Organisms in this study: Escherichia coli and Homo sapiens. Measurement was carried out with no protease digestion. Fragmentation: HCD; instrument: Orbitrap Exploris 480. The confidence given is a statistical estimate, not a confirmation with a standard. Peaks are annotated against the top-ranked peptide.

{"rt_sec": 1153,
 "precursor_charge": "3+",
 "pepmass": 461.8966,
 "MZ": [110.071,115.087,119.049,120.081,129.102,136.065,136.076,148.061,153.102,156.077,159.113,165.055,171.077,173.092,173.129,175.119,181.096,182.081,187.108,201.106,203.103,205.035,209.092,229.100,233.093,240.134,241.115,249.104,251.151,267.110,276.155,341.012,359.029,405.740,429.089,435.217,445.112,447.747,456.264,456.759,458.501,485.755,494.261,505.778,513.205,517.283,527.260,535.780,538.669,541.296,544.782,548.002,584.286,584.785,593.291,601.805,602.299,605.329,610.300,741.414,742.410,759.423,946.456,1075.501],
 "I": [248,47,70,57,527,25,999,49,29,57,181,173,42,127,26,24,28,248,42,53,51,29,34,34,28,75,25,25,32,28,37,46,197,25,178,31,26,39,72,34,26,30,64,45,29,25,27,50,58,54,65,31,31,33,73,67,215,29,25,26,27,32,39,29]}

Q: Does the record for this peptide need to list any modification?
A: No.

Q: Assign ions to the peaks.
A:
136.076 imm. Y
182.081 y(1)
240.134 b(2)-18
241.115 b(2)-17
485.755 b(8)-17^2
494.261 b(8)^2
517.283 b(4)
535.780 b(9)-18^2
544.782 b(9)^2
593.291 b(10)-17^2
601.805 b(10)^2
741.414 b(6)-18
759.423 b(6)

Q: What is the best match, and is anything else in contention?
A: KEMKKNPMTNY
Confidence: near certain

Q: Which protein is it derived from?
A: Sulfotransferase 1A1 (SULT1A1, P50225, Homo sapiens), residues 230 to 240 (not unique: other genes encoding it, 2).